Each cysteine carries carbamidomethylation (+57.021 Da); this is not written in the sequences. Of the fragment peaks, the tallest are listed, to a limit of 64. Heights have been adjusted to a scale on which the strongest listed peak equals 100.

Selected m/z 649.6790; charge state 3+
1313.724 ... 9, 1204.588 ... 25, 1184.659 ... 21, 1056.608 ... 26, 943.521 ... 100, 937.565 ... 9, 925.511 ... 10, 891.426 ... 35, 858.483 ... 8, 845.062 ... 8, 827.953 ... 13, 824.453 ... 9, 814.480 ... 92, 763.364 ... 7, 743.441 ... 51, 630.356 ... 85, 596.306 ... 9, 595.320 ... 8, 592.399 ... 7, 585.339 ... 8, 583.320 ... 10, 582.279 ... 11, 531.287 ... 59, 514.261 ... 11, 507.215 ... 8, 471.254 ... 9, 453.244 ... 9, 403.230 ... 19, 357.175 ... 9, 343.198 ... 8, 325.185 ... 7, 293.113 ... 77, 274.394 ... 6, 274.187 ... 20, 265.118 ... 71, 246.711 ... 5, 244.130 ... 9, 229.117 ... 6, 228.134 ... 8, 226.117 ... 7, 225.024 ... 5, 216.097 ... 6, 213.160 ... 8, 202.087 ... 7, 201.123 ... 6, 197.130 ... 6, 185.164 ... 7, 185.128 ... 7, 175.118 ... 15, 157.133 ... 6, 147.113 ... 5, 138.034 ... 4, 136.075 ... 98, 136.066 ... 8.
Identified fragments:
m/z 175.118: y1
m/z 274.187: y2
m/z 403.230: y3
m/z 531.287: y4
m/z 630.356: y5
m/z 743.441: y6
m/z 814.480: y7
m/z 943.521: y8
m/z 1056.608: y9
m/z 1184.659: y10
m/z 827.953: y14++
m/z 595.320: y15+++
m/z 293.113: b2
m/z 507.215: b4
m/z 763.364: b6
m/z 891.426: b7
m/z 1204.588: b10
m/z 514.261: y4-NH3
m/z 925.511: y8-H2O
m/z 265.118: a2
m/z 157.133: int(AI-CO)
m/z 185.128: int(AI)
m/z 185.164: int(IV-CO)
m/z 201.123: int(EV-CO)
m/z 213.160: int(IV)
m/z 228.134: int(VQ)
m/z 229.117: int(EV)
m/z 244.130: int(DK)
m/z 343.198: int(VDK)
m/z 357.175: int(VQE)
m/z 471.254: int(VDKQ)
m/z 136.075: imm Y
Peptide call: YEVDKQQIEAIVQEVR (0.99)
Elemental formula: C85H139N23O29
Calculated monoisotopic mass: 1946.0109 Da
Matched intensity: 85%
Bond coverage: 13 of 15
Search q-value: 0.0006
From protein: Chaperone protein ClpB (clpB, E6MFS1)
Measured neutral mass: 1946.015 Da
Residues whose order the peaks leave open: V3-D4, K5-Q6

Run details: Species listed for the study: Anaerostipes caccae and Pseudoramibacter alactolyticus. The sample: material: cells; time: mid-exponential phase. The protein sample was treated with trypsin for digestion. Acquisition: HCD on Q Exactive.